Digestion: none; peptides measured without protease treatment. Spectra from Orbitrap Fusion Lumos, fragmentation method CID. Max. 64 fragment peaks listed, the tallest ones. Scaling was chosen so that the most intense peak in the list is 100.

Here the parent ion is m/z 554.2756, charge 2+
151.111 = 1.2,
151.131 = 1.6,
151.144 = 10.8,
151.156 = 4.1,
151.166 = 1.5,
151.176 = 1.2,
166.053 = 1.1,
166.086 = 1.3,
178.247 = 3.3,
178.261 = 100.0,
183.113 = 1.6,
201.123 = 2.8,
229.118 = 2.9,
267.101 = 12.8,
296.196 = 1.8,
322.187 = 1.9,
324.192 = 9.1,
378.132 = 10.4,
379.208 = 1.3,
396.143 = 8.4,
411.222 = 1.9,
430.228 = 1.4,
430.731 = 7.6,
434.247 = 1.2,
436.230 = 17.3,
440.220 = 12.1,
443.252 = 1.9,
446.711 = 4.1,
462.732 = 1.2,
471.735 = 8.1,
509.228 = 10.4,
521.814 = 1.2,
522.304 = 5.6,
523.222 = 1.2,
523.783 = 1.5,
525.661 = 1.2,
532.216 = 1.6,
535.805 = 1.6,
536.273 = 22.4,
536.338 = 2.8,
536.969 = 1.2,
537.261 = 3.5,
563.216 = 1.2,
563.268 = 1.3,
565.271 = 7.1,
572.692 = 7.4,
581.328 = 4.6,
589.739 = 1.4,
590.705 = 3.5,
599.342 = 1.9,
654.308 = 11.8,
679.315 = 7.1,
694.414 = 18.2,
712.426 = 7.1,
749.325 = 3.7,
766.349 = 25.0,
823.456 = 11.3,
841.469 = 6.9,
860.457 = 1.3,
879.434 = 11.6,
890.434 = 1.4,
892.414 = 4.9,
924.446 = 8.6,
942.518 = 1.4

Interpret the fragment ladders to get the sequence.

Neutral mass 1106.537 Da (precursor m/z 554.2756, 2+).

From a start of water plus a proton (19.018), the y ions read from the C-terminal end:
y1 166.086: +147.068 = F
y2 322.187: +156.101 = R
y3 379.208: +57.021 = G
y4 436.230: +57.022 = G
y5 565.271: +129.041 = E
y6 679.315: +114.044 = N
y7 766.349: +87.034 = S
y8 879.434: +113.085 = L/I
How far from the last y ion to MH+? 228.11 = a gap (could be D + L/I, or E + V, or M + P, in either order)

Sequence with mass gaps: [gap 228.11]LSNEGGRF. Each L may be isoleucine.

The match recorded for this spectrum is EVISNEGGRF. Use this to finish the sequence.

228.11 = EV (calculated 228.111)
Total: 1106.536 Da calculated, 1106.537 Da from the precursor.

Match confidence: high, 99%
Fragment annotation: 766.349 [y7], 436.230 [y4], 440.220 [y8++], 654.308 [b6-H2O], 879.434 [y8], 324.192 [b3-H2O], 924.446 [b9-H2O], 471.735 [b9++], 565.271 [y5], 679.315 [y6], 749.325 [y7-NH3], 229.118 [b2], 201.123 [a2], 411.222 [b4-H2O], 322.187 [y2], 166.086 [y1], 379.208 [y3], 462.732 [b9-H2O++]
Probably mixed in: EVKEIIETM(ox)/2 at m/z 554.28, with 166.053 [y1], 267.101 [y2], 396.143 [y3], 509.228 [y4], 599.342 [b5], 712.426 [b6], 841.469 [b7], 942.518 [b8]